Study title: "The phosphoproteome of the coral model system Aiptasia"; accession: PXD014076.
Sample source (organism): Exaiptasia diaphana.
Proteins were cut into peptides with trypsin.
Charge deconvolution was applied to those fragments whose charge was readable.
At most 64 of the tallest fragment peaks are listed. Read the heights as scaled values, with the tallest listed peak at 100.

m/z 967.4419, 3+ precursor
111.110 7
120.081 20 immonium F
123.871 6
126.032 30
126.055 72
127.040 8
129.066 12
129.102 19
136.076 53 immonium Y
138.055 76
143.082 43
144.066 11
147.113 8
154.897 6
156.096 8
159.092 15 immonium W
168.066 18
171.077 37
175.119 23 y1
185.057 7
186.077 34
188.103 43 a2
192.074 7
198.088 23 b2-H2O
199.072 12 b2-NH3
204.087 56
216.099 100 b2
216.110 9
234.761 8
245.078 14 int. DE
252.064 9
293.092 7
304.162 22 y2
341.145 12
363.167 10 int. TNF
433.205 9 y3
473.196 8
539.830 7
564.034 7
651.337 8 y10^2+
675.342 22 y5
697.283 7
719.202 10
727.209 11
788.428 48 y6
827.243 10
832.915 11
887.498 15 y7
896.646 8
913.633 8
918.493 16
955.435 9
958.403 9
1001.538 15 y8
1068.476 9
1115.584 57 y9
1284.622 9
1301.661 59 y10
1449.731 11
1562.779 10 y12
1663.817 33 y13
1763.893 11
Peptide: NTADEDNYSQVTNFWNNVLNKEER (prob. 0.99)
Mods: none
Calculated monoisotopic mass: 2899.3009 Da
Mass error: +1.0 ppm
Explained intensity: 48%
Cleavages seen: 12 of 23
Observed mass: 2899.304 Da
Specificity: one end was not made by the enzyme
Order not fixed by the main ion series: N1-T2, A3-V11, N13-F14, N20-K21